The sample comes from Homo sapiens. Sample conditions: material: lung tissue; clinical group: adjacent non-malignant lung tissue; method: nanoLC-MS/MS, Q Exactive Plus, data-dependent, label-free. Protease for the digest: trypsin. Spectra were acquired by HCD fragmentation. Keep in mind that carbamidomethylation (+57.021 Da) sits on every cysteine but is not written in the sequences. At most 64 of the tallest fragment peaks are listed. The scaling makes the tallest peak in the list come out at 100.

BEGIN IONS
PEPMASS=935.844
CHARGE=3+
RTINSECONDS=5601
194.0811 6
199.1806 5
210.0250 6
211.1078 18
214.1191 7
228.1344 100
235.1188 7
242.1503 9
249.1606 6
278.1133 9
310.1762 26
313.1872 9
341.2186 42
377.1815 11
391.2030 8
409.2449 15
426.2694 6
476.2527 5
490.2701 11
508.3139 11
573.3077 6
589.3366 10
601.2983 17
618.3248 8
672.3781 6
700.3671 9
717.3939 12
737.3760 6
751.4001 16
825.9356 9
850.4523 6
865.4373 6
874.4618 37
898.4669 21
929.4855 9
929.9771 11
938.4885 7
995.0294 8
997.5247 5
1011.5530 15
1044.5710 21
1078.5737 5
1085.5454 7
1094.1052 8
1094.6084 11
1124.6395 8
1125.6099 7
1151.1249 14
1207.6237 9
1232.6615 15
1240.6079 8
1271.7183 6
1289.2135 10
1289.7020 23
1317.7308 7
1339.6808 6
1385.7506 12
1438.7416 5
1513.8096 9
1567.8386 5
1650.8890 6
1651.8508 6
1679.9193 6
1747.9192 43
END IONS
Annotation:
211.1078	b2-NH3
214.1191	internal NV
228.1344	b2
235.1188	internal PH
242.1503	internal QL
278.1133	internal YN
310.1762	y2
313.1872	internal NVV
341.2186	b3
377.1815	internal YNV
409.2449	y3
426.2694	internal NVVL
476.2527	internal YNVV
490.2701	internal LYNV
508.3139	y4
601.2983	b5-NH3
618.3248	b5
700.3671	b6-NH3
717.3939	b6
737.3760	internal PHQNFL
751.4001	y7
825.9356	y14++
874.4618	y15++
898.4669	y8
929.4855	y16-H2O++
929.9771	y16-NH3++
938.4885	y16++
995.0294	y17++
1011.5530	y9
1044.5710	y18++
1094.1052	y19++
1094.6084	y19++ 13C
1124.6395	y10
1151.1249	y20++
1232.6615	y21++
1385.7506	y12
1513.8096	y13
1747.9192	y15
Best candidate: VQLYNVVLQPHQNFLLFGADVVYK at M+1, probability 90%
Mods: none
Chemical formula: C134H202N32O34
Theoretical neutral mass: 2803.5061 Da
From protein: Bactericidal permeability-increasing protein (BPI, P17213)
Taxon: Homo sapiens
Residues whose order the peaks leave open: V1-Q2, N13-F14, G18-D20, Y23-K24